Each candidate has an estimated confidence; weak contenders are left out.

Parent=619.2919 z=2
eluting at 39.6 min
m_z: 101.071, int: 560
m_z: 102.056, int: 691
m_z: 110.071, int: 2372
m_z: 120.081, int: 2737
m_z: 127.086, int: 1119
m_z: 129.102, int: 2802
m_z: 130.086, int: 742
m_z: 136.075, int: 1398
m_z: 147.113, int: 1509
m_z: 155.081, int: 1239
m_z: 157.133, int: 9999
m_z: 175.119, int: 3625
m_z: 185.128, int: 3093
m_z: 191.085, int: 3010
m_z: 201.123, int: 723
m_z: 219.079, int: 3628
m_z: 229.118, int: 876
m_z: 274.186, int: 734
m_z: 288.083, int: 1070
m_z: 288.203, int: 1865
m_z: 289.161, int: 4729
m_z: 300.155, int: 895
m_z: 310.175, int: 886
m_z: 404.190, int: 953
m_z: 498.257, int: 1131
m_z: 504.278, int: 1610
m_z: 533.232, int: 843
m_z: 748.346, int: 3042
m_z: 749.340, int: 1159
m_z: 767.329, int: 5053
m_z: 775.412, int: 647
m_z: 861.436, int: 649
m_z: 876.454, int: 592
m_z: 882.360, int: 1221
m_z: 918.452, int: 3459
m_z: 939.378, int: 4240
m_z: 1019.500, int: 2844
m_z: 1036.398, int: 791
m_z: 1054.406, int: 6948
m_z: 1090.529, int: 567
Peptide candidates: {"M[+15.9949]ATGIEDSELR": "99%"}
Chemical formula: C49H84N14O21S; Theoretical neutral mass: 1236.5656 Da; Mass error: +2.9 ppm; Matched intensity: 30%; Bond coverage: 8 of 10; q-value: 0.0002; Precursor neutral mass: 1236.569 Da; Residues the ladder does not order: E6-D7, S8-E9
Annotated peaks: 219.079: b2, 175.119: y1, 918.452: y8, 748.346: y6, 191.085: a2, 1019.500: y9, 288.203: y2, 504.278: y4, 155.081: b2-64, 102.056: imm E, 861.436: y7, 1090.529: y10
Likely co-fragmented peptide: ALDGDFSEDNR, charge 2, m/z 619.77; its peaks: 185.128: b2, 289.161: y2, 300.155: b3, 404.190: y3, 533.232: y4, 767.329: y6, 882.360: y7, 939.378: y8, 1054.406: y9

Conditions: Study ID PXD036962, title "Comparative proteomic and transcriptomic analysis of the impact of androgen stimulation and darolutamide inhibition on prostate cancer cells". Taxon: Homo sapiens. The sample: strain: VCaP; material: prostate cancer cell line. The sample was digested using trypsin. The measurements used Q Exactive Plus as the mass spectrometer and HCD for fragmentation.